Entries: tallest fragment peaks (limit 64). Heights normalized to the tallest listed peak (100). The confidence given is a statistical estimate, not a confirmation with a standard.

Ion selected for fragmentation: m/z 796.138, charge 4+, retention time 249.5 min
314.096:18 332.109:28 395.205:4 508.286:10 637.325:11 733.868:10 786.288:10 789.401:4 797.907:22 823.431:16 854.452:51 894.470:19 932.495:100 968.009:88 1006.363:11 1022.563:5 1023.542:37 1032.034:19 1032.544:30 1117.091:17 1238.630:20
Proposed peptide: DTDYGYAYGLQAGVIQDITDKASVELGYR
Confidence in the match: very high
Other contenders: none
Molecular formula: C141H213N35O49 | Calculated monoisotopic mass: 3180.5251 Da | Protein: Outer membrane protein H1 (oprH, Q88NM2) | Residues: 136-164 | Species: Pseudomonas putida | Neutral mass: 3180.523 Da
Annotation:
m/z 314.096: b3-H2O
m/z 332.109: b3
m/z 395.205: y3
m/z 508.286: y4
m/z 637.325: y5
m/z 733.868: y13(2+)
m/z 786.288: b7
m/z 789.401: y14-NH3(2+)
m/z 797.907: y14(2+)
m/z 823.431: y7
m/z 854.452: y15(2+)
m/z 894.470: y8
m/z 932.495: y17(2+)
m/z 968.009: y18(2+)
m/z 1006.363: b9
m/z 1022.563: y9
m/z 1023.542: y19-NH3(2+)
m/z 1032.034: y19(2+)
m/z 1032.544: y19(2+) iso1
m/z 1117.091: y21(2+)
m/z 1238.630: y11

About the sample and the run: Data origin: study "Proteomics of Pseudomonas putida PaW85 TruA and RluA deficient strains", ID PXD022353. The sample comes from Pseudomonas putida KT2440. Conditions of this sample: strain: PaW85 (KT2440 isogenic); material: whole cells; genotype: wild type; medium: M9 glucose + casamino acids; time: mid-log phase. Proteins were subjected to digestion with trypsin. Analysis was carried out on LTQ Orbitrap XL.